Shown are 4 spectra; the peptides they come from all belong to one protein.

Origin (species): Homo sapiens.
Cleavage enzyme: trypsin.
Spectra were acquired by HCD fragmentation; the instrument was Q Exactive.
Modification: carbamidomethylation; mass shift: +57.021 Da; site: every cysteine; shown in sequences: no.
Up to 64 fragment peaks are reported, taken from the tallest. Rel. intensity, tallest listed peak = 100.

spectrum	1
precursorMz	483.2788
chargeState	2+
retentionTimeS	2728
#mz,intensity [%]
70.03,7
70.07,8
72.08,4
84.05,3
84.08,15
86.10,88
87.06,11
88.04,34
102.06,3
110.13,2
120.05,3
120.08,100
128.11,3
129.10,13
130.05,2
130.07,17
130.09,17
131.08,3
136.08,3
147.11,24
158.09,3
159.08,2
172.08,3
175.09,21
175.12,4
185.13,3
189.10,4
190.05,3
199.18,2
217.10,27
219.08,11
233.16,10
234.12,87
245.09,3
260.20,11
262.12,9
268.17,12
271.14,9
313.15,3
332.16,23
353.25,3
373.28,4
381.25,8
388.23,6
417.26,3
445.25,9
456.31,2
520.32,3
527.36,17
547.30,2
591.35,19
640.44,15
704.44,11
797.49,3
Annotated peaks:
m/z 147.11: y1
m/z 260.20: y2
m/z 373.28: y3
m/z 520.32: y4
m/z 591.35: y5
m/z 704.44: y6
m/z 262.12: b2
m/z 129.10: y1-H2O
m/z 130.09: y1-NH3
m/z 527.36: y5-CH4SO
m/z 640.44: y6-CH4SO
m/z 245.09: b2-NH3
m/z 87.06: a1
m/z 234.12: a2
m/z 185.13: int(LA)
m/z 219.08: int(AM(ox))
m/z 332.16: int(LAM(ox))
m/z 445.25: int(LAM(ox)L)
m/z 84.08: imm(K-NH3)
m/z 86.10: imm(L/I)
m/z 120.08: imm(F)
Assignment: NFLAM(ox)LIK
Match probability: 99%

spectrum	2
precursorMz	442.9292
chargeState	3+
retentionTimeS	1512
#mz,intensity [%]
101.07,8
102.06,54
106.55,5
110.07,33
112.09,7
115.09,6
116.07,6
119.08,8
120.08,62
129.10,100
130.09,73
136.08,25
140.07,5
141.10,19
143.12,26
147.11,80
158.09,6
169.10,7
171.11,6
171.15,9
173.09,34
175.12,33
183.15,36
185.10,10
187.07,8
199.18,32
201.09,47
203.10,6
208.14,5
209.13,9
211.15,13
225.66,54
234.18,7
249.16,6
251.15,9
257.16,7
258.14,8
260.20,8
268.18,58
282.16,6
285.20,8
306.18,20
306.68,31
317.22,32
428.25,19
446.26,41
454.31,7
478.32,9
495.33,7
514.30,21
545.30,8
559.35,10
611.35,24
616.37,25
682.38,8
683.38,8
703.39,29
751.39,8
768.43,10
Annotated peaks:
m/z 147.11: y1
m/z 260.20: y2
m/z 317.22: y3
m/z 446.26: y4
m/z 559.35: y5
m/z 616.37: y6
m/z 703.39: y7
m/z 285.20: b2
m/z 495.33: b4
m/z 768.43: b7
m/z 129.10: y1-H2O
m/z 130.09: y1-NH3
m/z 428.25: y4-H2O
m/z 268.18: b2-NH3
m/z 478.32: b4-NH3
m/z 258.14: int(SGI)
m/z 102.06: imm(E)
m/z 112.09: imm(R-NH3)
Assignment: KRPLESGIEGLK
Match probability: 99%

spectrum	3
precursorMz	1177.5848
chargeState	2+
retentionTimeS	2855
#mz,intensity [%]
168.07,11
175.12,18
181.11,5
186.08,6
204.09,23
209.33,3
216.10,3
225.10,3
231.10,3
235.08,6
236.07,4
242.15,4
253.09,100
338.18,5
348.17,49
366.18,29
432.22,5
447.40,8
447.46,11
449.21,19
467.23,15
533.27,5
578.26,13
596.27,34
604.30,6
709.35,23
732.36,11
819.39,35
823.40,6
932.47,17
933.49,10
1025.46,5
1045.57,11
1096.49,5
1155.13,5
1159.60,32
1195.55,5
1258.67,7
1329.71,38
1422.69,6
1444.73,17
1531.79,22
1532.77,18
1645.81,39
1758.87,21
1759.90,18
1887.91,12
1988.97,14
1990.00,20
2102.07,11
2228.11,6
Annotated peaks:
m/z 175.12: y1
m/z 432.22: y3
m/z 533.27: y4
m/z 604.30: y5
m/z 732.36: y6
m/z 819.39: y7
m/z 932.47: y8
m/z 1045.57: y9
m/z 1159.60: y10
m/z 1258.67: y11
m/z 1329.71: y12
m/z 1444.73: y13
m/z 1531.79: y14
m/z 1645.81: y15
m/z 1758.87: y16
m/z 1887.91: y17
m/z 1988.97: y18
m/z 2102.07: y19
m/z 253.09: b2
m/z 366.18: b3
m/z 467.23: b4
m/z 596.27: b5
m/z 709.35: b6
m/z 823.40: b7
m/z 1025.46: b9
m/z 1096.49: b10
m/z 1195.55: b11
m/z 1422.69: b13
m/z 235.08: b2-H2O
m/z 348.17: b3-H2O
m/z 449.21: b4-H2O
m/z 578.26: b5-H2O
m/z 225.10: a2
m/z 338.18: a3
m/z 216.10: int(SQ)
m/z 231.10: int(TE)
Assignment: HDITELNSDAVNLISQATQER
Match probability: 98%

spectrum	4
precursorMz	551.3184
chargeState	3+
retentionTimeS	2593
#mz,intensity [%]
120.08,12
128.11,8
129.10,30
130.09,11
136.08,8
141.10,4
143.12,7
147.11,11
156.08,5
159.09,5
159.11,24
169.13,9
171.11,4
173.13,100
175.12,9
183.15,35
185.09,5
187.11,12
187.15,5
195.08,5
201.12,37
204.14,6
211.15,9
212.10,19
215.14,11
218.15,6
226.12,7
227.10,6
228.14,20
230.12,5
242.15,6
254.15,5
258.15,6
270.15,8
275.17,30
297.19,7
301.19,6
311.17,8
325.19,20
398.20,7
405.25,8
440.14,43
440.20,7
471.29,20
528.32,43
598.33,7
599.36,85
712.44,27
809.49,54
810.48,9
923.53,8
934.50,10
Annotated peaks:
m/z 147.11: y1
m/z 218.15: y2
m/z 275.17: y3
m/z 471.29: y5
m/z 528.32: y6
m/z 599.36: y7
m/z 712.44: y8
m/z 809.49: y9
m/z 405.25: y9 2+
m/z 923.53: y10
m/z 201.12: b2
m/z 129.10: y1-H2O
m/z 130.09: y1-NH3
m/z 258.15: y3-NH3
m/z 270.15: b3-H2O
m/z 598.33: b6-H2O
m/z 173.13: a2
m/z 159.11: int(VS-CO)
m/z 183.15: int(PL-CO)
m/z 187.11: int(VS)
m/z 187.15: int(TL-CO)
m/z 211.15: int(PL)
m/z 212.10: int(NP)
m/z 215.14: int(TL)
m/z 226.12: int(AGP)
m/z 228.14: int(VQ)
m/z 230.12: int(QT)
m/z 242.15: int(LAG)
m/z 254.15: int(GPV)
m/z 311.17: int(GPVG)
m/z 325.19: int(LNP)
Assignment: TVSVQTLNPLAGPVGAK
Match probability: 99%

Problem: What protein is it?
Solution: Transcription initiation factor TFIID subunit 4B (TAF4B, Q92750).

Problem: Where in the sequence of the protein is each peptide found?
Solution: NFLAMLIK (264-271), TVSVQTLNPLAGPVGAK (390-406), HDITELNSDAVNLISQATQER (671-691), KRPLESGIEGLK (799-810).

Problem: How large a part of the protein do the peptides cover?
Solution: Coverage by residue: 58 of 862 (7%).